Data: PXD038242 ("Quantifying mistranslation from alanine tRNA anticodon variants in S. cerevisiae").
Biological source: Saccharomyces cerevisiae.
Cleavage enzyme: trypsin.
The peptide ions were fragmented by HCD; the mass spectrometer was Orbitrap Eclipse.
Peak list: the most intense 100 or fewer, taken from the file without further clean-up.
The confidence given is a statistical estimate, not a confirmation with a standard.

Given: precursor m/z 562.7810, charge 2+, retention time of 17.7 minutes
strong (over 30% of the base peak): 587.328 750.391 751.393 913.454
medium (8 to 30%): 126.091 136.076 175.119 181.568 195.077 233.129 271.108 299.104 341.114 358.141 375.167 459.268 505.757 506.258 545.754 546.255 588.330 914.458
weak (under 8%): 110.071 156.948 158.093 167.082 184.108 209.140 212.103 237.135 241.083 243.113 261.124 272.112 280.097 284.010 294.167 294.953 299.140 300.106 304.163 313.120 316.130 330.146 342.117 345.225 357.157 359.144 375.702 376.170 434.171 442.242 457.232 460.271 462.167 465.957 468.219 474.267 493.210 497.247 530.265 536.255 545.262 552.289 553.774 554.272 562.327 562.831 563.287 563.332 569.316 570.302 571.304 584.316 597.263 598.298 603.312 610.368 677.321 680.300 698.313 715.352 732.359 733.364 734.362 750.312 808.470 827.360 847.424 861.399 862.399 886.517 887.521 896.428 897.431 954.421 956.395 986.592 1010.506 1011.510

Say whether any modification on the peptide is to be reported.
Yes. On the peptide: acetylation on K7.

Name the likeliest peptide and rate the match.
NPYYQNK[Acetyl]R
Confidence: 0.99
Close rivals: none in contention

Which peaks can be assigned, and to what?
126.091: immonium K(ac)-NH3 | 136.076: immonium Y | 158.093: y1-NH3 | 175.119: y1 | 184.108: a2 | 195.077: b2-NH3 | 212.103: b2 | 233.129: int(PY-CO) | 261.124: int(PY) | 294.167: y4 2+ | 345.225: y2 | 357.157: b3-H2O | 358.141: b3-NH3 | 359.144: b3-NH3 isotope | 375.167: b3 | 375.702: y5 2+ | 376.170: b3 isotope | 442.242: y3-NH3 | 457.232: y6 2+ | 459.268: y3 | 460.271: y3 isotope | 497.247: y7-NH3 2+ | 505.757: y7 2+ | 506.258: y7 2+ isotope | 553.774: precursor-H2O 2+ | 554.272: precursor-H2O 2+ isotope | 569.316: y4-H2O | 570.302: y4-NH3 | 571.304: y4-NH3 isotope | 587.328: y4 | 588.330: y4 isotope | 733.364: y5-NH3 | 734.362: y5-NH3 isotope | 750.391: y5 | 751.393: y5 isotope | 896.428: y6-NH3 | 897.431: y6-NH3 isotope | 913.454: y6 | 914.458: y6 isotope | 1010.506: y7 | 1011.510: y7 isotope

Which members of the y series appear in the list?
y1, y2, y3, y4, y5, y6 and y7.